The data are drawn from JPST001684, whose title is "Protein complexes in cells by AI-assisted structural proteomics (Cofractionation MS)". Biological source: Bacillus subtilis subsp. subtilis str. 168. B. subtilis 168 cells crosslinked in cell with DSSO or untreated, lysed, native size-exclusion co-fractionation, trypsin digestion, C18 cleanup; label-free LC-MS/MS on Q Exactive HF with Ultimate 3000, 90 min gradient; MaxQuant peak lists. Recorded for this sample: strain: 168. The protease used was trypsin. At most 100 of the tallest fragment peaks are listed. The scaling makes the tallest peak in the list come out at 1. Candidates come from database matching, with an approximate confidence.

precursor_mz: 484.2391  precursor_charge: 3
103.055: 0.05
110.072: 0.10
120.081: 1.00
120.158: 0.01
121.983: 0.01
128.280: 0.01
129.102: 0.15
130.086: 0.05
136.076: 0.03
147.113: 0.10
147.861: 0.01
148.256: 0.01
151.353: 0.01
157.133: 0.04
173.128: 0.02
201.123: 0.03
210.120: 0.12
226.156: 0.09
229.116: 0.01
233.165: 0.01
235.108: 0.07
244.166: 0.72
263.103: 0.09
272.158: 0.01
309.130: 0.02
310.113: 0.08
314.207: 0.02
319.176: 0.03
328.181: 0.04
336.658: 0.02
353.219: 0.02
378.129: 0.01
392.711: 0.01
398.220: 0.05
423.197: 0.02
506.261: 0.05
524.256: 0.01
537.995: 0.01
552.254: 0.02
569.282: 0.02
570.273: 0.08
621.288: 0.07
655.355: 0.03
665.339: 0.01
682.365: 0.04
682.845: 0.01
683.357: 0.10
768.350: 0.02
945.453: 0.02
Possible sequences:
1) FLHGN(+0.98)LFDFDPK	fairly high
PTMs: deamidation on N5; Molecular formula: C70H95N15O19; Monoisotopic mass: 1449.6929 Da; Error: +1.8 ppm; Matched intensity: 83%; Organism: Bacillus subtilis; Measured neutral mass: 1449.695 Da; Stretches of unproven order: F1-H3, G4-N5, F9-D10
Assigned peaks: [(120.08, "immonium F"), (244.17, "y2"), (129.10, "y1-H2O"), (147.11, "y1"), (683.36, "b6"), (110.07, "immonium H"), (226.16, "y2-H2O"), (263.10, "internal FD"), (310.11, "internal HGN(+0.98)"), (570.27, "b5"), (621.29, "y5"), (235.11, "internal FD-CO"), (398.22, "b3"), (506.26, "y4"), (130.09, "y1-NH3"), (201.12, "internal N(+0.98)L-CO"), (655.36, "a6"), (552.25, "b5-H2O"), (945.45, "b8"), (423.20, "internal LHGN(+0.98)"), (768.35, "y6"), (233.17, "a2"), (665.34, "b6-H2O"), (229.12, "internal N(+0.98)L"), (378.13, "internal DFD")]